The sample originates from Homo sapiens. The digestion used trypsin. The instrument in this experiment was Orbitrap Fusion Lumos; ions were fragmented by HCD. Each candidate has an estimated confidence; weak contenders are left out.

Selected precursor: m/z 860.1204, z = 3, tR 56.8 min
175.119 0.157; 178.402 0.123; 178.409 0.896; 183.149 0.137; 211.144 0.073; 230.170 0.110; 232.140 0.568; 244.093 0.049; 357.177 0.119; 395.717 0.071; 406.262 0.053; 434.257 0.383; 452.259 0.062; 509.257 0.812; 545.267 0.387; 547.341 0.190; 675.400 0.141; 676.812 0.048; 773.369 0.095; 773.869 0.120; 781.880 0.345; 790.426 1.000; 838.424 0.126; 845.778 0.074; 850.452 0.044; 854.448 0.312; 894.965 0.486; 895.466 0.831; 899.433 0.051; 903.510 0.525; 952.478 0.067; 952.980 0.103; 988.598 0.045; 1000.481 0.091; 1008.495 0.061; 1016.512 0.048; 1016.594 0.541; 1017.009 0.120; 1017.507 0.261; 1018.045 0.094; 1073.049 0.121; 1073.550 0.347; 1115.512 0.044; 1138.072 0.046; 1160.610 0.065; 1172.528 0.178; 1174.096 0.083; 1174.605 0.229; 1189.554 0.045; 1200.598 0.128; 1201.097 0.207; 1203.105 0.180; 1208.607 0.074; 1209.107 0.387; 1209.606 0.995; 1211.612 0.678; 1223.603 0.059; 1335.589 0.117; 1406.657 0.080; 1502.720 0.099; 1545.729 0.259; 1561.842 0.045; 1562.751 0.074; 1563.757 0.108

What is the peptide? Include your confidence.
[TMTpro]-ELQDILPLYGDTSQRPSEGR
Certainty: confident, 99%

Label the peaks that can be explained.
175.119: y1; 183.149: internal-LP-CO; 211.144: internal-LP; 232.140: y2; 244.093: internal-QD; 357.177: internal-LQD; 406.262: a1; 434.257: b1; 509.257: y9 2+; 545.267: y5; 547.341: b2; 675.400: b3; 676.812: y12 2+; 773.369: y14-NH3 2+; 773.869: y14-NH3 2+ isotope; 781.880: y14 2+; 790.426: b4; 838.424: y15 2+; 854.448: precursor-NH3 3+; 894.965: y16 2+; 895.466: y16 2+ isotope; 899.433: y8-NH3; 903.510: b5; 952.478: y17 2+; 952.980: y17 2+ isotope; 988.598: a6; 1000.481: y9-NH3; 1016.512: y18 2+; 1016.594: b6; 1017.507: y9; 1073.049: y19 2+; 1115.512: y10-NH3; 1172.528: y11-NH3; 1189.554: y11; 1335.589: y12-NH3; 1545.729: y14-NH3; 1561.842: b11; 1562.751: y14; 1563.757: y14 isotope

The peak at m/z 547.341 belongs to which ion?
The signal at m/z 547.341 is annotated b2: the first 2 residues (EL), charge 1+.

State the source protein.
Rho guanine nucleotide exchange factor 11 (ARHGEF11, O15085), residues 192 to 211.

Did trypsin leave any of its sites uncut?
No missed cleavages.